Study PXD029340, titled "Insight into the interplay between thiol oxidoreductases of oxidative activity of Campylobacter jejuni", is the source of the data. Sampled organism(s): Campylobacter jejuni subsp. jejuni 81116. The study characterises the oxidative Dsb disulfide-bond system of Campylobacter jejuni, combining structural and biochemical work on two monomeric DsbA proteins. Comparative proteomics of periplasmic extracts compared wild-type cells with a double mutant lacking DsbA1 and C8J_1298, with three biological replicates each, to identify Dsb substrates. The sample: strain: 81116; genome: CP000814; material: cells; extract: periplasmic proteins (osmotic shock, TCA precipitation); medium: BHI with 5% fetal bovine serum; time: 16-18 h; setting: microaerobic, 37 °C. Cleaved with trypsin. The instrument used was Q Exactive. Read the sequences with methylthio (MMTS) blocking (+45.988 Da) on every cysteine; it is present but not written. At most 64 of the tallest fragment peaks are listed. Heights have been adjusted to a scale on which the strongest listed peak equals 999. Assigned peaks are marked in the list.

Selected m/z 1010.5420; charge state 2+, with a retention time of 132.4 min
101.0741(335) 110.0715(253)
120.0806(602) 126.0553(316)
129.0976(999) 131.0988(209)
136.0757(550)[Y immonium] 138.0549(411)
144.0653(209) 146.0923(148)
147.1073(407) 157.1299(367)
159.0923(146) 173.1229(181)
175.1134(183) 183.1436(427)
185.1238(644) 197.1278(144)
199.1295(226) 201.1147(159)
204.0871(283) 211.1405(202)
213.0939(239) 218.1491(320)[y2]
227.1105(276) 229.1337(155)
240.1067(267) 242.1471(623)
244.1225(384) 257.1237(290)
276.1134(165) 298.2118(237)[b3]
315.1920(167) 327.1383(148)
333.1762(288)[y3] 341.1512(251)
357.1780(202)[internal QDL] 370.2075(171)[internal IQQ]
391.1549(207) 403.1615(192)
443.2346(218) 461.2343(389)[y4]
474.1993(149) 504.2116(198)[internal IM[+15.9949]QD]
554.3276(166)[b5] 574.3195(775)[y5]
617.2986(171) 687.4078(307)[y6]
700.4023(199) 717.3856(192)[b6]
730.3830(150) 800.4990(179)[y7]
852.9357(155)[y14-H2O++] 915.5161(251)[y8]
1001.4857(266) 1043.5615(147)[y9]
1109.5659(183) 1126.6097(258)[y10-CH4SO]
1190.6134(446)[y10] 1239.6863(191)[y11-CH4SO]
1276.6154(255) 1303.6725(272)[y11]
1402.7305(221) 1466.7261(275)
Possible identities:
1) ALIQQYIM[+15.9949]QDLILQDAK (85%)
2) ALLQQYIM[+15.9949]QDLILQDAK (10%)
Elemental formula: C90H150N22O28S
Theoretical neutral mass: 2019.0711 Da
Precursor mass error: -0.8 ppm
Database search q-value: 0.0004
Order not fixed by the main ion series: A1-I3, A16-K17